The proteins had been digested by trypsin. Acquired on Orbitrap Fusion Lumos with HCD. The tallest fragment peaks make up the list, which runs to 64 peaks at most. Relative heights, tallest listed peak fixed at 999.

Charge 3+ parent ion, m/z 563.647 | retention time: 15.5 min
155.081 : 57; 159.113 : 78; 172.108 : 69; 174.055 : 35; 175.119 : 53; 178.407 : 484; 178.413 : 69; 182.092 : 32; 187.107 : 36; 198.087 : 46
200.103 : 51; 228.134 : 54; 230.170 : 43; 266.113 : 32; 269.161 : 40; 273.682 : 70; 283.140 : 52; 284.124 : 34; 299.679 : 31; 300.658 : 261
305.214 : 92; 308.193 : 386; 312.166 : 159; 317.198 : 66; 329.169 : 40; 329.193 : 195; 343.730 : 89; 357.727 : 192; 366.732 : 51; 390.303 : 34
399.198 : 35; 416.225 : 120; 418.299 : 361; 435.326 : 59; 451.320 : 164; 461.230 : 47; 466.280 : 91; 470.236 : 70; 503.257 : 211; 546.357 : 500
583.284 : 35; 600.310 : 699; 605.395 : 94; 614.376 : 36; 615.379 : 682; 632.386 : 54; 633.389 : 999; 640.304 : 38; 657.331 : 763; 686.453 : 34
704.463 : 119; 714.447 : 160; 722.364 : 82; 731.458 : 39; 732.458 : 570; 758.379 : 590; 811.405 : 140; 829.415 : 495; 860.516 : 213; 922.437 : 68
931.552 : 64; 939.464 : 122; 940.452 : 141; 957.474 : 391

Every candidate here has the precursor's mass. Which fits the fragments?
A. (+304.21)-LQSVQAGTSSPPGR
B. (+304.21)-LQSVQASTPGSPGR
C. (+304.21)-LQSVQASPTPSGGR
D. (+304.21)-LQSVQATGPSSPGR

D, which is (+304.21)-LQSVQATGPSSPGR. b and y ions that find a matching peak: 13 for A, 12 for B, 10 for C and 17 for D.

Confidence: high, 99%
Ions assigned:
633.39 → b3
657.33 → y7
600.31 → y6
615.38 → b3-H2O
758.38 → y8
732.46 → b4
546.36 → b2
829.42 → y9
957.47 → y10
418.30 → b1
300.66 → y6(2+)
860.52 → b5
503.26 → y5
329.19 → y3
714.45 → b4-H2O
312.17 → y3-NH3
940.45 → y10-NH3
811.41 → y9-H2O
939.46 → y10-H2O
416.23 → y4
704.46 → a4
605.40 → a3
305.21 → whole tag
159.11 → int(SV-CO)
470.24 → y10-H2O(2+)
931.55 → b6
155.08 → int(GP)
228.13 → int(VQ)
175.12 → y1
200.10 → y4-NH3(2+)
329.17 → y7(2+)
640.30 → y7-NH3
187.11 → int(SV)
583.28 → y6-NH3
399.20 → y4-NH3
390.30 → a1